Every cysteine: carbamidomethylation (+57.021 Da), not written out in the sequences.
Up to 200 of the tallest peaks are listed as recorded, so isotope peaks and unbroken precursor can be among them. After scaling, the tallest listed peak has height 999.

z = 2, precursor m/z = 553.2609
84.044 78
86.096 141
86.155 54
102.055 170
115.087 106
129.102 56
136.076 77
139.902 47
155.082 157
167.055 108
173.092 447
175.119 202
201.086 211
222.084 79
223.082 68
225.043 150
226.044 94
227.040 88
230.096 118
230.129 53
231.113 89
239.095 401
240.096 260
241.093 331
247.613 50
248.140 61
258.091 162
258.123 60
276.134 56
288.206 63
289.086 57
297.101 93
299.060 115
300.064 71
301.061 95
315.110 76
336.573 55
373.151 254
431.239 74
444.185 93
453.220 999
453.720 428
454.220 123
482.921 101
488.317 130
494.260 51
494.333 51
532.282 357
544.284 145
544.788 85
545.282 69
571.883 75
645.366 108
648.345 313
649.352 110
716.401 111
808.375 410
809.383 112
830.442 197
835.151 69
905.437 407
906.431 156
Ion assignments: 175.119 [y1 +R], 288.206 [y2 +I], 488.317 [y4 +SI], 648.345 [y5 +C], 808.375 [y6 +C], 905.437 [y7 +P], 453.220 [y7^2], 201.086 [b2 +AE], 173.092 [a2], 84.044 [imm E-H2O], 86.096 [imm L/I], 102.055 [imm E], 453.720 [y7^2 13C], 454.220 [y7^2 13C2], 649.352 [y5 13C], 809.383 [y6 13C]
Assignment: AEPCCSIIR
Certainty: very high
Competing matches: none in contention
PTMs: only the fixed ones | Chemical formula: C44H76N14O15S2 | Error: +1.5 ppm | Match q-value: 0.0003 | Neutral mass: 1104.507 Da | Residues whose order the peaks leave open: A1-E2, S6-I7

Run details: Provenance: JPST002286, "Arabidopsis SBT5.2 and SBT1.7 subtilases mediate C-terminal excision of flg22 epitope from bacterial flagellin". The sample: organism: Arabidopsis thaliana; strain: Columbia; material: native 2D gel piece of submerged culture medium; genotype: wild type; medium: B5 liquid medium with 1% sucrose; extract: in-gel Lys-C/trypsin digest. Digested with trypsin. Instrument used: Q Exactive. Fragmentation used: HCD.